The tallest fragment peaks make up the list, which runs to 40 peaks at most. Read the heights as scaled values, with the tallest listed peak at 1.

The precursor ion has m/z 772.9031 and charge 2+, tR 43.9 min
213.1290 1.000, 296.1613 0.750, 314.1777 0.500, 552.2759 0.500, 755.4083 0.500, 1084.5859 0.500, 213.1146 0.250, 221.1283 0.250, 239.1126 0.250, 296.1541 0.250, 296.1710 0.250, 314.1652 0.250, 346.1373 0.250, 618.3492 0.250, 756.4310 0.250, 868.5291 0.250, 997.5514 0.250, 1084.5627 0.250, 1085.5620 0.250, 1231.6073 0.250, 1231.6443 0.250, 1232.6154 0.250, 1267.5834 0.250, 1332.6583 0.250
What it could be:
1. (+42.01)-AVTFSELHTAEGLK 0.90
Chemical formula: C69H109N17O23; Share of listed intensity explained: 55%; Cleavages seen: 6 of 13; Observed mass: 1543.792 Da
Explained peaks: 213.13 (b2) | 239.11 (HT internal) | 296.16 (b3-H2O) | 314.17 (b3) | 618.35 (y6) | 755.41 (y7) | 997.55 (y9) | 1084.56 (y10) | 1085.56 (y10 iso1) | 1231.64 (y11) | 1267.58 (b12-H2O) | 1332.66 (y12)

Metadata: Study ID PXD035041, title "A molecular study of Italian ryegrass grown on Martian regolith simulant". The sample was obtained from Lolium multiflorum. Sample details: material: root. The peptides result from digestion with trypsin. The spectra were recorded on TripleTOF 6600.